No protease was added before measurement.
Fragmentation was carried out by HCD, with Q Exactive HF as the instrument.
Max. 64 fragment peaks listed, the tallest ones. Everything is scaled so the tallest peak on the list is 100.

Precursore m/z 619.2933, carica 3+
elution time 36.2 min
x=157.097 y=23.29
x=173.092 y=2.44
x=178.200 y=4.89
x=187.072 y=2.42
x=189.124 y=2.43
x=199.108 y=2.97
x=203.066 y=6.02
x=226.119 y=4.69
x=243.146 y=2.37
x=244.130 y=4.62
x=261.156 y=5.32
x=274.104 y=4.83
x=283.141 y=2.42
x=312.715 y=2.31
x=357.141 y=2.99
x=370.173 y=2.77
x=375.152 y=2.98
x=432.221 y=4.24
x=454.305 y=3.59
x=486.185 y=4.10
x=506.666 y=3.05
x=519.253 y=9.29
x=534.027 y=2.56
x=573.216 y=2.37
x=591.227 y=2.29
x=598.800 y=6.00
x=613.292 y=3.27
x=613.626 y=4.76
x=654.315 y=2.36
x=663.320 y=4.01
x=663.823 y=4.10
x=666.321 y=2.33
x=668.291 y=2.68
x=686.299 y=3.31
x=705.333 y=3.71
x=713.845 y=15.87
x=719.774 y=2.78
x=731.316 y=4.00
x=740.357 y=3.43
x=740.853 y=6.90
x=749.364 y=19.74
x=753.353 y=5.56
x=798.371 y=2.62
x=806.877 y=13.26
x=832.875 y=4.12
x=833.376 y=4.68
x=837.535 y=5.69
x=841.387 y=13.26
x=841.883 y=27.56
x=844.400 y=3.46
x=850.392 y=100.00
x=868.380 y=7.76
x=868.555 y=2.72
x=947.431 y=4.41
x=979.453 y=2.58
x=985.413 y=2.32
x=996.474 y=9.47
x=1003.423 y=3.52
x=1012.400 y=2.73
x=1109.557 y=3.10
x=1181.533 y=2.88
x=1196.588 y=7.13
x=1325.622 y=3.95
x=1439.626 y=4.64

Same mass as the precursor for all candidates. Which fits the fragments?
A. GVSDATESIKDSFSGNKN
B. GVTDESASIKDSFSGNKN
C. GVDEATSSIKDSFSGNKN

GVSDATESIKDSFSGNKN, listed as A. b and y ions matched in the spectrum: 18 for A, 13 for B and 13 for C.

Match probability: 0.99
Fragment ions:
ion	m/z
b2	157.097
int(AT)	173.092
int(DA)	187.072
int(SD)	203.066
b3-H2O	226.119
y2-H2O	243.146
b3	244.130
y2	261.156
int(SDA)	274.104
int(SDAT)	375.152
y4	432.221
y5	519.253
y11^2	598.800
precursor-H2O^3	613.292
precursor-H2O^3 13C	613.626
y12-H2O^2	654.315
y12^2	663.320
y12^2 13C	663.823
y6	666.321
y13-NH3^2	705.333
y13^2	713.845
y14-H2O^2	740.357
y14-NH3^2	740.853
y14^2	749.364
y7	753.353
b16^2	798.371
y15^2	806.877
y16-H2O^2	841.387
y16-NH3^2	841.883
y16^2	850.392
y8	868.380
y9-NH3	979.453
y9	996.474
y10	1109.557
y11	1196.588